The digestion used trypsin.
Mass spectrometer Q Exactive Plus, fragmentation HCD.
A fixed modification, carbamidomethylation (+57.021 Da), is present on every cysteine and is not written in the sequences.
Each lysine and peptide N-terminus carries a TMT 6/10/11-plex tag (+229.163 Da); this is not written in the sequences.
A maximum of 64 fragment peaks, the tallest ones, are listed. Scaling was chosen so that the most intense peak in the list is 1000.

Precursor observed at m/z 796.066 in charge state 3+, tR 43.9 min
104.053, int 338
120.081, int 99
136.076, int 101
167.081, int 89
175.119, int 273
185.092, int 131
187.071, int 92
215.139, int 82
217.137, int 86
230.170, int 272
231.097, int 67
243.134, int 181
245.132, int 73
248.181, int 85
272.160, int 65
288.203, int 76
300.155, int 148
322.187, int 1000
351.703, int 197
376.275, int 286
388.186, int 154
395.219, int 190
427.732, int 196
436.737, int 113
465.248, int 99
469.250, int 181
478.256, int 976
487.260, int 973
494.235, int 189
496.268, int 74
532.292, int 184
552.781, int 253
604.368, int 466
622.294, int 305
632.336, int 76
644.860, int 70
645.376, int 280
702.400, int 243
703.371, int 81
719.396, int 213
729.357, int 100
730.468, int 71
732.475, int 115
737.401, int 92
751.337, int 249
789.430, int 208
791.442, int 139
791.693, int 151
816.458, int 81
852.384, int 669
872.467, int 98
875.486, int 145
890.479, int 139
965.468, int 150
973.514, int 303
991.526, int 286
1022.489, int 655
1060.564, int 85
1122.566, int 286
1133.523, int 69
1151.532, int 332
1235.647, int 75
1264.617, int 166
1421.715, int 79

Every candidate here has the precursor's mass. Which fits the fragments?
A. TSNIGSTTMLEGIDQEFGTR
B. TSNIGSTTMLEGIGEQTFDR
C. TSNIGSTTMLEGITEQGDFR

Chosen: C (TSNIGSTTMLEGITEQGDFR). Matching the b and y ions to the spectrum gives 15 for A, 15 for B and 19 for C.

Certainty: 99%
Peak identities: 104.053: imm(M) | 120.081: imm(F) | 175.119: y1 | 187.071: int EG | 215.139: int IT | 217.137: int ML-CO | 230.170: tag ion | 231.097: int TE | 243.134: int LE | 245.132: int ML | 272.160: int GIT | 300.155: int LEG | 322.187: y2 | 494.235: y4 | 532.292: b3 | 622.294: y5 | 645.376: b4 | 702.400: b5 | 751.337: y6 | 789.430: b6 | 852.384: y7 | 872.467: b7-H2O | 890.479: b7 | 965.468: y8 | 973.514: b8-H2O | 991.526: b8 | 1022.489: y9 | 1122.566: b9 | 1133.523: y10-H2O | 1151.532: y10 | 1235.647: b10 | 1264.617: y11 | 1421.715: b12